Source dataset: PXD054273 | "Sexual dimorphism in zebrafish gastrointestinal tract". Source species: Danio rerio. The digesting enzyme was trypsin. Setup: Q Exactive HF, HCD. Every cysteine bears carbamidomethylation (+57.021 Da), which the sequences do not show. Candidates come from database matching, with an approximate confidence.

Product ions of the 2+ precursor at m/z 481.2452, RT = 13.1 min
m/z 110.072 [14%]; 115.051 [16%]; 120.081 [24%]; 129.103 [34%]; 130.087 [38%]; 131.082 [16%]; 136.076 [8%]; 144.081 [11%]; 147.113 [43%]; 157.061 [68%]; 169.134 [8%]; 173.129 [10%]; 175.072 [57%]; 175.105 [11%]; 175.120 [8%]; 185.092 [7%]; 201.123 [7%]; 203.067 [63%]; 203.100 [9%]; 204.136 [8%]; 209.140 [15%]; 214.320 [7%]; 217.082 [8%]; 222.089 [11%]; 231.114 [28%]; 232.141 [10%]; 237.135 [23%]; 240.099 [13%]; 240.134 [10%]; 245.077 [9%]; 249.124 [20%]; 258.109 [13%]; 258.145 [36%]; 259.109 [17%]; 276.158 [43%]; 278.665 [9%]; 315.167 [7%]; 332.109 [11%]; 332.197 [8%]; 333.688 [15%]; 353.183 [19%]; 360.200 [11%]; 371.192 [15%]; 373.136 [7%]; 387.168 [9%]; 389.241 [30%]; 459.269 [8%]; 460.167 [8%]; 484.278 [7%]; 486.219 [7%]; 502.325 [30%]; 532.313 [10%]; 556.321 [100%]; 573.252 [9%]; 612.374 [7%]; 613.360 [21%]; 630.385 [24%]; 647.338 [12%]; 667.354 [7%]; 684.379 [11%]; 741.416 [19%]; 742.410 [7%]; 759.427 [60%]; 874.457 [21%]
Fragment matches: y1 at 147.113, y2 at 276.158, y3 at 389.241, y4 at 502.325, y5 at 630.385, y6 at 759.427, y7 at 874.457, b2 at 203.067, b3 at 332.109, b4 at 460.167, b5 at 573.252, y1-H2O at 129.103, y1-NH3 at 130.087, y2-H2O at 258.145, y5-H2O at 612.374, y5-NH3 at 613.360, y6-H2O at 741.416, a2 at 175.072, internal DE-CO at 217.082, internal EQ-H2O at 240.099, internal DE at 245.077, internal EQ at 258.109, internal EQL-H2O at 353.183, internal EQL at 371.192, internal DEQ at 373.136, internal EQLI at 484.278, internal DEQL at 486.219
Top hit: SDEQLIEK - 99%
Mods: none
Chemical formula: C40H68N10O17
Precursor mass error: -0.6 ppm
Explained intensity: 53%
Cleavages seen: 7 of 7
Species: Danio rerio
Cleavage: one end was not made by the enzyme
Residues the ladder does not order: none